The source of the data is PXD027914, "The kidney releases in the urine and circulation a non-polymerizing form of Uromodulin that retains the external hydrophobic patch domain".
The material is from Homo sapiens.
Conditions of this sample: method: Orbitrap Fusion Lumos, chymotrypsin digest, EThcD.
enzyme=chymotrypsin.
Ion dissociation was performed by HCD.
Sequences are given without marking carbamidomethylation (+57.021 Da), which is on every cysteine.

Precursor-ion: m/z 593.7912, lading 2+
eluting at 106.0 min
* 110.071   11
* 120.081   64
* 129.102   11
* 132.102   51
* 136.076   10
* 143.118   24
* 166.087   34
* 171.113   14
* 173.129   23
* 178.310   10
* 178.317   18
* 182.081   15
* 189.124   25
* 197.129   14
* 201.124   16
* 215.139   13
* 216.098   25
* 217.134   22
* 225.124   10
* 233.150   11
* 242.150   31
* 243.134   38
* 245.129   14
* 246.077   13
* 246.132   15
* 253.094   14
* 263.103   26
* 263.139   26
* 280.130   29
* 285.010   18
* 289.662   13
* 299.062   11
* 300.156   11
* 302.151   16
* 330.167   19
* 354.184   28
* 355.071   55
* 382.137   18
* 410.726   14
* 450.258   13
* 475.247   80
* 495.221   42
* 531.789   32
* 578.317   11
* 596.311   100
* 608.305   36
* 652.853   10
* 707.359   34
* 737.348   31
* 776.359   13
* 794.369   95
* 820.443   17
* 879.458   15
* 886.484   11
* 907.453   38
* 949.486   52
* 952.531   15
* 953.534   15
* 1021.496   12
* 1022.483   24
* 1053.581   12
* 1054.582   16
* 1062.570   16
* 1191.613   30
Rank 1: HDEILEGLNF
Estimated probability: 0.99
Close rivals: none in contention
Cleavages seen: 8 of 9 | Protein: Alpha-1-antitrypsin (SERPINA1, P01009) | Protein positions: 97-106 | Species: Homo sapiens | Peptide ends: one end was not made by the enzyme | Order not fixed by the main ion series: H1-D2
Matched peaks:
* 110.071   11 imm(H)
* 120.081   64 imm(F)
* 129.102   11 unknown
* 132.102   51 unknown
* 136.076   10 unknown
* 143.118   24 unknown
* 166.087   34 y1
* 171.113   14 unknown
* 173.129   23 unknown
* 178.310   10 unknown
* 178.317   18 unknown
* 182.081   15 unknown
* 189.124   25 unknown
* 197.129   14 unknown
* 201.124   16 unknown
* 215.139   13 unknown
* 216.098   25 unknown
* 217.134   22 unknown
* 225.124   10 unknown
* 233.150   11 unknown
* 242.150   31 unknown
* 243.134   38 unknown
* 245.129   14 unknown
* 246.077   13 unknown
* 246.132   15 unknown
* 253.094   14 b2
* 263.103   26 y2-NH3
* 263.139   26 unknown
* 280.130   29 y2
* 285.010   18 unknown
* 289.662   13 unknown
* 299.062   11 unknown
* 300.156   11 int. LEG
* 302.151   16 unknown
* 330.167   19 unknown
* 354.184   28 unknown
* 355.071   55 unknown
* 382.137   18 b3
* 410.726   14 unknown
* 450.258   13 unknown
* 475.247   80 unknown
* 495.221   42 b4
* 531.789   32 unknown
* 578.317   11 unknown
* 596.311   100 unknown
* 608.305   36 b5
* 652.853   10 unknown
* 707.359   34 unknown
* 737.348   31 b6
* 776.359   13 b7-H2O
* 794.369   95 b7
* 820.443   17 unknown
* 879.458   15 a8
* 886.484   11 unknown
* 907.453   38 b8
* 949.486   52 unknown
* 952.531   15 unknown
* 953.534   15 unknown
* 1021.496   12 b9
* 1022.483   24 unknown
* 1053.581   12 unknown
* 1054.582   16 unknown
* 1062.570   16 unknown
* 1191.613   30 unknown